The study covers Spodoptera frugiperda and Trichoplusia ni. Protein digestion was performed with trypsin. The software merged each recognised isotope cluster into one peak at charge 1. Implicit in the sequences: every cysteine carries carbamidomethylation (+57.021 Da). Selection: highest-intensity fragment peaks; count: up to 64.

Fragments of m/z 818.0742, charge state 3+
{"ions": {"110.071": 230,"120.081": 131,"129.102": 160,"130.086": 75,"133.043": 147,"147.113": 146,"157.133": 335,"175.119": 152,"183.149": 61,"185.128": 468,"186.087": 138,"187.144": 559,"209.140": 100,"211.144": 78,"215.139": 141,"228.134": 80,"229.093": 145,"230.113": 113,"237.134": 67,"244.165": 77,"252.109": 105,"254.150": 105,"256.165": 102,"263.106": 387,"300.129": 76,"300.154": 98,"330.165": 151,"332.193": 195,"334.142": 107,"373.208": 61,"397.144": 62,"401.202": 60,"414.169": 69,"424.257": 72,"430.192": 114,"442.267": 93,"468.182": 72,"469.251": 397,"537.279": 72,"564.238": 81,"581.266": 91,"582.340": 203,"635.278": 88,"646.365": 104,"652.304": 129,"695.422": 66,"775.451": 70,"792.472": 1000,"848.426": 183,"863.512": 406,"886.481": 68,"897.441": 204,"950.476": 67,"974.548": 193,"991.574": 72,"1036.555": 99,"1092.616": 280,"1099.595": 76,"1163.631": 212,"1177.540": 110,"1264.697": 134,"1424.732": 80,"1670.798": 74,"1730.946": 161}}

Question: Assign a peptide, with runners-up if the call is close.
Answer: LAANNNALDMCTATQAPLLHNAK
Posterior probability: 99%

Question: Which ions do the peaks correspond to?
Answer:
Imm-H 110.071
y1-H2O 129.102
y1-NH3 130.086
Imm-C(cam) 133.043
y1 147.113
a2 157.133
int. PL-CO 183.149
b2 185.128
int. AN 186.087
int. PL 211.144
int. NN 229.093
int. TQ 230.113
int. HN 252.109
b3 256.165
int. ANN 300.129
int. ALD 300.154
y3 332.193
int. ANNN 414.169
y4 469.251
b6-NH3 581.266
y5 582.340
int. PLLHNA 646.365
b7-NH3 652.304
y6 695.422
y7-NH3 775.451
y7 792.472
y8 863.512
b9 897.441
y9-NH3 974.548
y9 991.574
y10 1092.616
y12 1264.697
y13 1424.732
y15 1670.798